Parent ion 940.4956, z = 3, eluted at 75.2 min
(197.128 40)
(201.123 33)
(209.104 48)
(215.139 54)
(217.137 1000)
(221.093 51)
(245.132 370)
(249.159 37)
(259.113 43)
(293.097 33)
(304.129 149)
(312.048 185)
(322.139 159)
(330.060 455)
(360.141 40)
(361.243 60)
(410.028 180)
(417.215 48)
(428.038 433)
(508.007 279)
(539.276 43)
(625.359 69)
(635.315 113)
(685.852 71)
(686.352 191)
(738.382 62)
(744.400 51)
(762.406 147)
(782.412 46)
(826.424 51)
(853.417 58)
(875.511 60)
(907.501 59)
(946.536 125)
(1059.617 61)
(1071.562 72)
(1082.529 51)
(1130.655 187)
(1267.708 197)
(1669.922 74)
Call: MIYGTLTEELSNTVHALALHTYTIK [0.90]
PTMs: none
Molecular formula: C127H203N31O39S
Precursor mass error: +2.6 ppm
Share of listed intensity explained: 53%
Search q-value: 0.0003
Identified fragments: a2 = 217.137; b2 = 245.132; y11 = 1267.708; y10 = 1130.655; YGT internal = 322.139; YGT-H2O internal = 304.129; y6 = 762.406; y8 = 946.536; y5 = 625.359; y9 = 1059.617; y3 = 361.243; y7 = 875.511; TL internal = 215.139; y6-H2O = 744.400; YG internal = 221.093; HA internal = 209.104; TL-H2O internal = 197.128; TEE internal = 360.141; LS internal = 201.123

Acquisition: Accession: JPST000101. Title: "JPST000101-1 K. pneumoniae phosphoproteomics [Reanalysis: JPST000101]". This sample is of Klebsiella pneumoniae origin. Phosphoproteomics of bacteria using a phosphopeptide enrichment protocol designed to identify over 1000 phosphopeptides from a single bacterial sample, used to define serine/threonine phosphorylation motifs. The sample: extract: phosphopeptide enrichment. The proteins were cleaved with trypsin. Note that the instrument was TripleTOF 5600.